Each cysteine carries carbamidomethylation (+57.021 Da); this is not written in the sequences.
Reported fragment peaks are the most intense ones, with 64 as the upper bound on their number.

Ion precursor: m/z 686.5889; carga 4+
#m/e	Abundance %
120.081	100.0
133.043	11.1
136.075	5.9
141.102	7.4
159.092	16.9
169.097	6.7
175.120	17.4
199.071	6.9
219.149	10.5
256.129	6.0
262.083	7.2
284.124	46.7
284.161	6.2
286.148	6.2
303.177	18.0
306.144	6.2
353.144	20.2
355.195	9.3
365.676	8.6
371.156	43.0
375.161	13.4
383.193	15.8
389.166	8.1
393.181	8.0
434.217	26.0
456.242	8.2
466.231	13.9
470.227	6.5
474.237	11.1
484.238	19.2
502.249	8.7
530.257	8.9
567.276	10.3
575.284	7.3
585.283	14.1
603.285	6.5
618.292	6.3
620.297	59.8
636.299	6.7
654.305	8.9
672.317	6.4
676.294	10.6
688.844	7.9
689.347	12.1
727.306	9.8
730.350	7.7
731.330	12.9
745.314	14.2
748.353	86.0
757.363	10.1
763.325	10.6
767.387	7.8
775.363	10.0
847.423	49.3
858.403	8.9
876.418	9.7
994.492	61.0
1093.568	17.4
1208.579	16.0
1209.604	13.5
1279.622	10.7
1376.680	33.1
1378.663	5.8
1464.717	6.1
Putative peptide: ESATITCLVTGFSPADVFVQWMQR
Confidence in the match: 99%
Next best: none
PTMs: only the fixed ones
Formula: C122H187N31O37S2
Calculated monoisotopic mass: 2742.3146 Da
Error: +4.3 ppm
Measured neutral mass: 2742.326 Da
Order not fixed by the main ion series: E1-T4, T6-C7, V9-S13
Peaks accounted for: {"immonium F": 120.081, "immonium C(cam)": 133.043, "internal-PA-CO": 141.102, "immonium W": 159.092, "internal-PA": 169.097, "y(1)": 175.120, "b(2)-H2O": 199.071, "internal-SPA": 256.129, "internal-TC": 262.083, "internal-PAD": 284.124, "y(2)-NH3": 286.148, "y(2)": 303.177, "internal-TGF": 306.144, "b(4)-H2O": 371.156, "internal-PADV": 383.193, "b(4)": 389.166, "y(3)": 434.217, "internal-TCLV": 474.237, "b(5)-H2O": 484.238, "b(5)": 502.249, "internal-PADVF": 530.257, "b(6)-H2O": 585.283, "y(4)": 620.297, "y(11)++": 688.844, "y(11)++ iso1": 689.347, "y(5)-NH3": 731.330, "b(7)-H2O": 745.314, "y(5)": 748.353, "b(7)": 763.325, "y(6)": 847.423, "b(8)-H2O": 858.403, "b(8)": 876.418, "y(7)": 994.492, "y(8)": 1093.568, "y(9)": 1208.579, "y(10)": 1279.622, "y(11)": 1376.680, "b(14)": 1464.717}

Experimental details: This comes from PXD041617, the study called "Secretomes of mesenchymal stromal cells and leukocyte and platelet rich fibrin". The sample comes from Homo sapiens. Sample conditions: material: L-PRF conditioned medium; extract: conditioned medium, 3 kDa ultrafiltration. Digestion of the proteins employed trypsin. Spectra were recorded on LTQ Orbitrap Elite using HCD fragmentation.